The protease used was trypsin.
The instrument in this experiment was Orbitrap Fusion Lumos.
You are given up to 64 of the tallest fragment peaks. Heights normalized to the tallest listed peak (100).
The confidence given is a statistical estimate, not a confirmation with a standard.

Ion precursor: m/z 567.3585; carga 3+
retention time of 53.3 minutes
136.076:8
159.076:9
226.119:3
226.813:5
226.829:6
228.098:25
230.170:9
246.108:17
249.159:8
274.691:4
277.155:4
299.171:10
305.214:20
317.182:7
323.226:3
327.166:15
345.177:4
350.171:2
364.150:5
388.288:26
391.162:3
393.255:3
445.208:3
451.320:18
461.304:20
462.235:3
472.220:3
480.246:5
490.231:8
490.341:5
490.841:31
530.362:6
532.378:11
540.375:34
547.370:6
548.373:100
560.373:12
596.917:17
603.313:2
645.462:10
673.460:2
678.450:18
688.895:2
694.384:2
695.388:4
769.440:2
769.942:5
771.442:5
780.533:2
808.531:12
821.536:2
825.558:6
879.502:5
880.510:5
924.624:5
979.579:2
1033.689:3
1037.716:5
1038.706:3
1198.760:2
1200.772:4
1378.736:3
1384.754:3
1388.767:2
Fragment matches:
immonium Y: 136.08
b2: 159.08
b3-H2O: 228.10
b3: 246.11
internal YI-CO: 249.16
y2++: 274.69
internal YI: 277.16
tag ion: 305.21
a4: 317.18
b4-H2O: 327.17
b4: 345.18
internal SVY: 350.17
y1: 451.32
b5-H2O: 490.23
y3++: 490.84
y2-H2O: 530.36
internal VK[+304.2071]: 532.38
y4++: 540.38
y2: 548.37
y5++: 596.92
b6-H2O: 603.31
internal IVK[+304.2071]: 645.46
y6++: 678.45
Best match: TGSVYIVK[+304.2071]PK[+304.2071]
ID confidence: 99%
Modifications: a TMTpro tag on K8 and a TMTpro tag on K10 | Elemental formula: C67[13C]14H136N14[15N]4O20 | Monoisotopic mass: 1699.0529 Da | Precursor mass error: +0.4 ppm | Explained intensity: 64% | Residues the ladder does not order: T1-G2